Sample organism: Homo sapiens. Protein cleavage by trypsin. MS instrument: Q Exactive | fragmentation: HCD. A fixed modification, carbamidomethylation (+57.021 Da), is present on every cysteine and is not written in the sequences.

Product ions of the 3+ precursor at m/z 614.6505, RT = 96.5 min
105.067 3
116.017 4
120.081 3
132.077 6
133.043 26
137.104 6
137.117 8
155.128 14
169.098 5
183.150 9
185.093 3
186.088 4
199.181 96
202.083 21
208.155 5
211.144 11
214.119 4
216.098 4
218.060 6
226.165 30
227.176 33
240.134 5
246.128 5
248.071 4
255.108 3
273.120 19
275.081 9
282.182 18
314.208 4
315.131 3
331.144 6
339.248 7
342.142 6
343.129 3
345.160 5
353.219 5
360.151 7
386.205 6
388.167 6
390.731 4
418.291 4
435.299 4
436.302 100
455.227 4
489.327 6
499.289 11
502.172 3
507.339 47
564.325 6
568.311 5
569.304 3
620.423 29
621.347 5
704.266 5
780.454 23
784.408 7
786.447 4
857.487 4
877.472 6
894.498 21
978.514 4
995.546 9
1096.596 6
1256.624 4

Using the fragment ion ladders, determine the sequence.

Converting the precursor at m/z 614.6505 (3+) to neutral mass gives 1840.930 Da.

Series: y; read from: C-terminus; start: water plus a proton (19.018):
y1 155.128: +136.110 = K(+8.01)
y2 226.165: +71.037 = A
y3 339.248: +113.083 = L/I
y4 436.302: +97.054 = P
y5 507.339: +71.037 = A
y6 620.423: +113.084 = L/I
y7 780.454: +160.031 = C(+57.02)
y8 894.498: +114.044 = N
y9 995.546: +101.048 = T
y10 1096.596: +101.050 = T
y11 1256.624: +160.028 = C(+57.02)
From the end of the y ladder to the whole peptide (MH+): 585.31 = a gap, not read here

b series (read from the N-terminus; start 1.007, a proton):
b2 227.176: +226.169 = possibly L/I + L/I
b3 314.208: +87.032 = S
b5 499.289: +185.081 = maybe A + N, or G + Q; order not shown

From b 499.289, y 1256.624 and the neutral mass: 87.03 = S

From these steps alone: [gap 226.169]S[gap 185.081]SCTTNCLAPLAK(+8). Any L could be I.

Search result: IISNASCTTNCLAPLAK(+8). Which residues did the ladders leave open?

Gap 226.169 -> II (226.168)
Gap 185.081 -> NA (185.080)
Whole peptide: calculated 1840.927 Da, measured 1840.930.

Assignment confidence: near certain
Labelled peaks: 133.043: immonium C(cam); 137.117: y1-H2O; 155.128: y1; 169.098: internal-AP; 183.150: internal-PL-CO; 186.088: internal-NA; 199.181: a2; 202.083: internal-SN; 208.155: y2-H2O; 211.144: internal-PL; 216.098: internal-TN; 226.165: y2; 227.176: b2; 248.071: internal-SC; 255.108: internal-SNA-H2O; 273.120: internal-SNA; 275.081: internal-NC; 282.182: internal-LAP; 314.208: b3; 339.248: y3; 345.160: internal-CLA; 353.219: internal-APLA; 360.151: internal-SNAS; 386.205: internal-ISNA; 388.167: internal-NCL; 390.731: y7²⁺; 418.291: y4-H2O; 436.302: y4; 499.289: b5; 507.339: y5; 568.311: b6-H2O; 620.423: y6; 780.454: y7; 877.472: y8-NH3; 894.498: y8; 978.514: y9-NH3; 995.546: y9; 1096.596: y10; 1256.624: y11